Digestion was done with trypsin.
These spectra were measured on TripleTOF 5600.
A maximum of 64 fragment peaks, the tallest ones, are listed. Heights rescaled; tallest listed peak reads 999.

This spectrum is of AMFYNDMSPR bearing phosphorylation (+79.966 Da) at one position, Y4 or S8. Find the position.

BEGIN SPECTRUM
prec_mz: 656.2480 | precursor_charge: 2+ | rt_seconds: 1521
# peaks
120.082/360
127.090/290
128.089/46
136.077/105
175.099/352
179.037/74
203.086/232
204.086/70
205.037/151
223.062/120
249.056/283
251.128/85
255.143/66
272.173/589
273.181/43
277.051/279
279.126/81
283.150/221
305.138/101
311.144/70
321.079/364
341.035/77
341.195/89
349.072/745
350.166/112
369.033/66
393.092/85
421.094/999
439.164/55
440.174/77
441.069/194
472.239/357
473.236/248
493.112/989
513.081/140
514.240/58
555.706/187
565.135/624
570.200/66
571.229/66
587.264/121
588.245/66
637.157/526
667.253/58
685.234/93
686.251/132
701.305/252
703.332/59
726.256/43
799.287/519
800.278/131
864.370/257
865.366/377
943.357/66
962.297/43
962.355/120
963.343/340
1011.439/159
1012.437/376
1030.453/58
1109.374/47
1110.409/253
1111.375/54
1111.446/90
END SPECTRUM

S8 carries the modification: AMFYNDMS[+79.9663]PR. Checked against y4 at 570.200, y5 at 685.234 and y6 at 799.287: S8 fits, no fit for Y4.

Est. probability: 99%
Matched peaks:
  272.173 y2
  799.287 y6
  120.082 imm F
  472.239 y4-H3PO4
  864.370 y7-H3PO4
  701.305 y6-H3PO4
  203.086 b2
  1011.439 y8-H3PO4
  587.264 y5-H3PO4
  962.355 y7
  136.077 imm Y
  685.234 y5
  341.195 y3-H3PO4
  255.143 y2-NH3
  570.200 y4
  439.164 y3